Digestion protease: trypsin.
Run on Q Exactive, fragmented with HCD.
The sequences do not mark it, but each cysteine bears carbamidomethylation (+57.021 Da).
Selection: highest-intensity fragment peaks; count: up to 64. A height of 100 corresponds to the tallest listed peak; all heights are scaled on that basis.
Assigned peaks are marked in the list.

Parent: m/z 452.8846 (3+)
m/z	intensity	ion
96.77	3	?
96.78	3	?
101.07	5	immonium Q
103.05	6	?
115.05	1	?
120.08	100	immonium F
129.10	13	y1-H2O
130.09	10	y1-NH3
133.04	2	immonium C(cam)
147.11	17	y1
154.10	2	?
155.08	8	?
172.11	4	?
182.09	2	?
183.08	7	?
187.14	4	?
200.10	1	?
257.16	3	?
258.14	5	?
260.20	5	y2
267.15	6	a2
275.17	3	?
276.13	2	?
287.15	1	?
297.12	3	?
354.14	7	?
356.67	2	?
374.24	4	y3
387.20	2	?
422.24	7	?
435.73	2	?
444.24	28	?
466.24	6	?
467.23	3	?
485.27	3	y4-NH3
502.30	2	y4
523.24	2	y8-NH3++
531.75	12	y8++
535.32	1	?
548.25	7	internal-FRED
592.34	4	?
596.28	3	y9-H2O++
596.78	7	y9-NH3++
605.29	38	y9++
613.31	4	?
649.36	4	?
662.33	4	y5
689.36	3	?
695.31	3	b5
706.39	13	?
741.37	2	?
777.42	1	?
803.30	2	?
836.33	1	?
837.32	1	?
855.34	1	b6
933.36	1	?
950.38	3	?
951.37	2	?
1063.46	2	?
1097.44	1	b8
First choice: FFREDCQNLK (near certain, 99%)
PTMs: only the fixed ones; Calculated mass: 1355.6292 Da; Matched intensity: 60%; Observed mass: 1355.632 Da; Order not shown by the fragments: R3-D5